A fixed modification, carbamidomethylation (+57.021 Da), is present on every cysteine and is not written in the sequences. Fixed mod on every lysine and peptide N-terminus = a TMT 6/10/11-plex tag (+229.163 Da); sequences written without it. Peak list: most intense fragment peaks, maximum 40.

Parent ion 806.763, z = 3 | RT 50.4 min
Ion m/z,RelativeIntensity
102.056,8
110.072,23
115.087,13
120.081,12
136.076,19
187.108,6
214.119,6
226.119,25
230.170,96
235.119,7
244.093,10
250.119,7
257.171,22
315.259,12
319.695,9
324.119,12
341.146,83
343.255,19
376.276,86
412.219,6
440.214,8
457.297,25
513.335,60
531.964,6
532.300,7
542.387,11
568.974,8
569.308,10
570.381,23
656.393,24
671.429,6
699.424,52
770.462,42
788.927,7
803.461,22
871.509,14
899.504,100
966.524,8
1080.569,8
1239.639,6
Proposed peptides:
1. INLEAEPQDVNYFE(+14.02)HK (confidence 0.90)
Chemical formula: C104[13C]8H170N24[15N]2O33 | Calculated monoisotopic mass: 2417.2633 Da | Protein match: PDZ and LIM domain protein 3 (Pdlim3, A0A1B0GSX6) | Protein's organism: Mus musculus | Precursor neutral mass: 2417.267 Da | Order not shown by the fragments: P7-D9
Peak annotations: {"immonium E": 102.056, "immonium H": 110.072, "immonium F": 120.081, "immonium Y": 136.076, "VN internal": 214.119, "PQ internal": 226.119, "tag ion": 230.170, "QD internal": 244.093, "y2^2+": 257.171, "a1": 315.259, "y3-H2O^2+": 319.695, "PQD internal": 341.146, "b1": 343.255, "y1": 376.276, "PQDV internal": 440.214, "b2": 457.297, "y2": 513.335, "a3": 542.387, "b3": 570.381, "y3": 656.393, "a4": 671.429, "b4": 699.424, "b5": 770.462, "y4": 803.461, "a6": 871.509, "b6": 899.504, "y5": 966.524, "y6": 1080.569, "b9": 1239.639}

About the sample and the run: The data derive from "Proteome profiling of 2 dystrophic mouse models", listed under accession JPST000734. The sample is from Mus musculus. Conditions of this sample: strain: C57BL/6 background; material: tibialis anterior muscle; health: mixed: healthy and Duchenne muscular dystrophy models; time: 16 weeks of age; multiplexed genotypes: wild type, mdx, mdx52 (3 mice each); fraction: IEF fraction 66. Enzyme used for proteolysis: trypsin. These are HCD spectra acquired on Q Exactive.